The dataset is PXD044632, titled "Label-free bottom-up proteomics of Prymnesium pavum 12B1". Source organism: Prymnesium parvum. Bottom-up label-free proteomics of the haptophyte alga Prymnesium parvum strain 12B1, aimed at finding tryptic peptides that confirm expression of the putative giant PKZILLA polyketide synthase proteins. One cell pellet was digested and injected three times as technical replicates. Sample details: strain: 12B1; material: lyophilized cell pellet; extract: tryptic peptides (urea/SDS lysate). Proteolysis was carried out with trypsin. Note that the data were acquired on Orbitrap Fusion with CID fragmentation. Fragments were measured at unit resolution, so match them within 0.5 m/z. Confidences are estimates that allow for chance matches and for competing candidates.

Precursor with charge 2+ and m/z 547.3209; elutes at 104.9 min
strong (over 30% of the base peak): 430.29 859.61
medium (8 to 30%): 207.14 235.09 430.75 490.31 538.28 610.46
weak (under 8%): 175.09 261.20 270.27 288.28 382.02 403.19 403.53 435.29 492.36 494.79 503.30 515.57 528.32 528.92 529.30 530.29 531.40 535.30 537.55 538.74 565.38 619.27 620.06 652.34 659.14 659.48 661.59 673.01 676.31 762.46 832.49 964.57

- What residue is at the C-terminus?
  R = arginine.

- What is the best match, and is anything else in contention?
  {"AYPTLLFLR": "99%"}

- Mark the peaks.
  175.09 is y1, 288.28 is y2, 435.29 is y3, 661.59 is y5, 762.46 is y6, 859.61 is y7, 430.29 is y7(2+), 235.09 is b2, 659.48 is b6, 270.27 is y2-18, 528.32 is b5-18, 207.14 is a2, 538.28 is p-18(2+)

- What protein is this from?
  Thioredoxin domain-containing protein (AB1Y20_023720, A0AB34JF43), residues 111 to 119.

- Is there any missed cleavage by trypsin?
  Missed cleavages: none.

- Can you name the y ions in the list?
  y1, y2, y3, y5, y6 and y7.

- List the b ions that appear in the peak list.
  b2 and b6.